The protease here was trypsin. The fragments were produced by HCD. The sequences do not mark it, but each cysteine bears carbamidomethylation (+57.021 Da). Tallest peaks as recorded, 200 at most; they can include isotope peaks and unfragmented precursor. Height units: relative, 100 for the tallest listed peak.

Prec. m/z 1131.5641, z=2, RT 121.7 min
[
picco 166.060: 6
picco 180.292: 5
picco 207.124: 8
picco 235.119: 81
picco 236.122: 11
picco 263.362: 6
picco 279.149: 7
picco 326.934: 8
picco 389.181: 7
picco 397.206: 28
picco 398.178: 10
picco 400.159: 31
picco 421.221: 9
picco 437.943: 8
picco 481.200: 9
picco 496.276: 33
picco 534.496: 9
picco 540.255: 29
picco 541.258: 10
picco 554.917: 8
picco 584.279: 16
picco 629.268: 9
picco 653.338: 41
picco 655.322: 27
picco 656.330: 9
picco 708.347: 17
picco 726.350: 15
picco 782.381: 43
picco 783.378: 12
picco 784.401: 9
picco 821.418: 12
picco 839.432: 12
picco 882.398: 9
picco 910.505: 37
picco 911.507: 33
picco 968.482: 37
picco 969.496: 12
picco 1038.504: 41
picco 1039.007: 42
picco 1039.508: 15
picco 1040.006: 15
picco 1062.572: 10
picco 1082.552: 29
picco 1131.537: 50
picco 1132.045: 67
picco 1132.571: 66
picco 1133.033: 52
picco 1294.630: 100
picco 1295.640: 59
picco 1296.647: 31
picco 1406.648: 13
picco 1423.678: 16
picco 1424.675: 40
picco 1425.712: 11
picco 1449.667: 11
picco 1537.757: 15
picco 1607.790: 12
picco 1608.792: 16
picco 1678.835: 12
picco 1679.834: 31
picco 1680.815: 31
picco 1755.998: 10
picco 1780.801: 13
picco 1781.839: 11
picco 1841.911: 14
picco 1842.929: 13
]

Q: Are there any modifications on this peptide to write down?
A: Yes, it is modified: deamidation on N13.

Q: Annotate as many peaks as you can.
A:
397.206,y3
496.276,y4
910.505,y8
1082.552,y10
1294.630,y12
1423.678,y13
1607.790,y15
1678.835,y16
1841.911,y17
1038.504,y19(2+)
421.221,b4
584.279,b5
655.322,b6
726.350,b7
839.432,b8
968.482,b9
1406.648,y13-17
708.347,b7-18
821.418,b8-18
207.124,internal PH-28
235.119,internal PH
540.255,internal PHYAA
653.338,internal PHYAAI
236.122,internal PH+i
541.258,internal PHYAA+i
656.330,b6+i
911.507,y8+i
1039.007,y19(2+)+i
1039.508,y19(2+)+2i
1040.006,y19(2+)+3i
1295.640,y12+i
1296.647,y12+2i
1608.792,y15+i
1842.929,y17+i

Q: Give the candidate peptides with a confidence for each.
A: SVPHYAAIEPDGN[+0.9840]GLMIVSYK [0.99]

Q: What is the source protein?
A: NudC domain-containing protein 1 (NUDCD1, Q96RS6), residues 230 to 250.